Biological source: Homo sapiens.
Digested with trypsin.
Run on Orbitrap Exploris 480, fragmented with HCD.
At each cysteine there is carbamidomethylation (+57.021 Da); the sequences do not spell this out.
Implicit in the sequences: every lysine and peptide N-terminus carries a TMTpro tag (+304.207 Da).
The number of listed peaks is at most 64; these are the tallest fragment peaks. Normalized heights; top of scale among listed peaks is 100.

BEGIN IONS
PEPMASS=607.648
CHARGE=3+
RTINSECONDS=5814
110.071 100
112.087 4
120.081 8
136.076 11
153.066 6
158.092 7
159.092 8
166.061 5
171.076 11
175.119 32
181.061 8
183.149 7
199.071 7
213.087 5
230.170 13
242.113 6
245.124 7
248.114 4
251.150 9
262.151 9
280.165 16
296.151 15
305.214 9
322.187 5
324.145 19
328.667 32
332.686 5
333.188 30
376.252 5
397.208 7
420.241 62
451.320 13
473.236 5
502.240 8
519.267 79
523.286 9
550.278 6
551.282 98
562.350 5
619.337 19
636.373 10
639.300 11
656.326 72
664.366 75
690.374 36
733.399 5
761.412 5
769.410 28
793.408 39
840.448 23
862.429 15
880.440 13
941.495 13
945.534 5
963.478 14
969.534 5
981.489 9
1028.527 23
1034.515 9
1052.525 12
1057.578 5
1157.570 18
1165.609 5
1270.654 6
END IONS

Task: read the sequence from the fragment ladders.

The precursor ion (m/z 607.648, charge 3+) has a neutral mass of 1819.922 Da.

Beginning at water plus a proton (19.018), read the y ions from the C-terminus:
y1 175.119: +156.101 = R
y2 262.151: +87.032 = S
y3 333.188: +71.037 = A
y4 519.267: +186.079 = W
y5 656.326: +137.059 = H
y6 769.410: +113.084 = L/I
y7 840.448: +71.038 = A
y8 941.495: +101.047 = T
y9 1028.527: +87.032 = S
y10 1157.570: +129.043 = E
y11 1270.654: +113.084 = L/I
MH+ - last y ion: 550.28 = a gap that may be D + M, after taking off the terminal +304.21 (this step gives no order)

b series read N-terminus first; origin at a proton (1.007):
b1 420.241: +419.234 = D with the terminal +304.21
b2 551.282: +131.041 = M
b3 664.366: +113.084 = L/I
b4 793.408: +129.042 = E
b5 880.440: +87.032 = S
b6 981.489: +101.049 = T
b7 1052.525: +71.036 = A
b8 1165.609: +113.084 = L/I

DMLESTAIHWASR matches; calculated mass 1819.921 Da. Caveat: nothing in these steps tells L from I.

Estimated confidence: firm
Fragment assignments: [(110.071, "Imm-H"), (112.087, "Imm-R-NH3"), (158.092, "y1-NH3"), (159.092, "Imm-W"), (175.119, "y1"), (245.124, "y2-NH3"), (251.150, "int(IH)"), (262.151, "y2"), (296.151, "int(HW-CO)"), (305.214, "cleaved tag"), (322.187, "int(AIH)"), (324.145, "int(HW)"), (328.667, "y5++"), (333.188, "y3"), (420.241, "b1"), (502.240, "y4-NH3"), (519.267, "y4"), (523.286, "a2"), (551.282, "b2"), (636.373, "a3"), (639.300, "y5-NH3"), (656.326, "y5"), (664.366, "b3"), (769.410, "y6"), (793.408, "b4"), (840.448, "y7"), (862.429, "b5-H2O"), (880.440, "b5"), (941.495, "y8"), (963.478, "b6-H2O"), (981.489, "b6"), (1028.527, "y9"), (1034.515, "b7-H2O"), (1052.525, "b7"), (1157.570, "y10"), (1165.609, "b8"), (1270.654, "y11")]